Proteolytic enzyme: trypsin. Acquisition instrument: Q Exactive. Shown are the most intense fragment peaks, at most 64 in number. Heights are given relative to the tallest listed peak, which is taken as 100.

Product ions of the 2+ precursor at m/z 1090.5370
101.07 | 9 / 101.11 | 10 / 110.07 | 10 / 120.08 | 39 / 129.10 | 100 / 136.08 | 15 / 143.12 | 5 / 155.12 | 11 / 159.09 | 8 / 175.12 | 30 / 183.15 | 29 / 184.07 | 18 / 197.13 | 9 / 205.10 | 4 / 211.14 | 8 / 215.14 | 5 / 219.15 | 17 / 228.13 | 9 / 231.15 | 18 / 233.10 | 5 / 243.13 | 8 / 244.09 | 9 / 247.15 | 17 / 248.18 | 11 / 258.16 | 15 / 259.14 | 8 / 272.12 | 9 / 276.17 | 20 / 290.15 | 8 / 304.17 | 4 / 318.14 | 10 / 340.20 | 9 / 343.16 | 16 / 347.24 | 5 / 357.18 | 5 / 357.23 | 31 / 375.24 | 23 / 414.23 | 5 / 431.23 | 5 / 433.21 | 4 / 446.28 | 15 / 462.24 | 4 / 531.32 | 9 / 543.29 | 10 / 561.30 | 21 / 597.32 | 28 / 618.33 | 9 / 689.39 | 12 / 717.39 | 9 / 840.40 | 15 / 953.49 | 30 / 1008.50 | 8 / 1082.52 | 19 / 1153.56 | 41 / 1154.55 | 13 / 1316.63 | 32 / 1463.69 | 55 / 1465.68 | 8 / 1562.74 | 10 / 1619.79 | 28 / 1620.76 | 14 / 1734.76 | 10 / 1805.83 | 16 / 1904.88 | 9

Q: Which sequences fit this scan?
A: KFVADGVFYAELNEFFQR (0.90)

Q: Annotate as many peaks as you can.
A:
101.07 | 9 imm(Q) / 101.11 | 10 a1 / 110.07 | 10 ? / 120.08 | 39 imm(F) / 129.10 | 100 ? / 136.08 | 15 imm(Y) / 143.12 | 5 ? / 155.12 | 11 ? / 159.09 | 8 ? / 175.12 | 30 y1 / 183.15 | 29 ? / 184.07 | 18 ? / 197.13 | 9 ? / 205.10 | 4 ? / 211.14 | 8 ? / 215.14 | 5 internal-EL-CO / 219.15 | 17 internal-FV-CO / 228.13 | 9 internal-LN / 231.15 | 18 ? / 233.10 | 5 ? / 243.13 | 8 internal-EL / 244.09 | 9 internal-NE / 247.15 | 17 internal-FV / 248.18 | 11 a2 / 258.16 | 15 b2-H2O / 259.14 | 8 b2-NH3 / 272.12 | 9 internal-DGV / 276.17 | 20 b2 / 290.15 | 8 ? / 304.17 | 4 internal-GVF / 318.14 | 10 ? / 340.20 | 9 ? / 343.16 | 16 internal-VADG / 347.24 | 5 a3 / 357.18 | 5 ? / 357.23 | 31 b3-H2O / 375.24 | 23 b3 / 414.23 | 5 ? / 431.23 | 5 ? / 433.21 | 4 internal-FVAD / 446.28 | 15 b4 / 462.24 | 4 ? / 531.32 | 9 ? / 543.29 | 10 b5-H2O / 561.30 | 21 b5 / 597.32 | 28 y4 / 618.33 | 9 b6 / 689.39 | 12 ? / 717.39 | 9 b7 / 840.40 | 15 y6 / 953.49 | 30 y7 / 1008.50 | 8 ? / 1082.52 | 19 y8 / 1153.56 | 41 y9 / 1154.55 | 13 ? / 1316.63 | 32 y10 / 1463.69 | 55 y11 / 1465.68 | 8 ? / 1562.74 | 10 ? / 1619.79 | 28 y13 / 1620.76 | 14 ? / 1734.76 | 10 ? / 1805.83 | 16 y15 / 1904.88 | 9 ?

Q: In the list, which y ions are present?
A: y1, y4, y6, y7, y8, y9, y10, y11, y13 and y15.

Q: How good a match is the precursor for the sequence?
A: The theoretical m/z is 1090.5442, which gives an error of -6.6 ppm.

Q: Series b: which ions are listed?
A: b2, b3, b4, b5, b6 and b7.

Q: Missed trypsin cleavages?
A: 1 in total, after K1.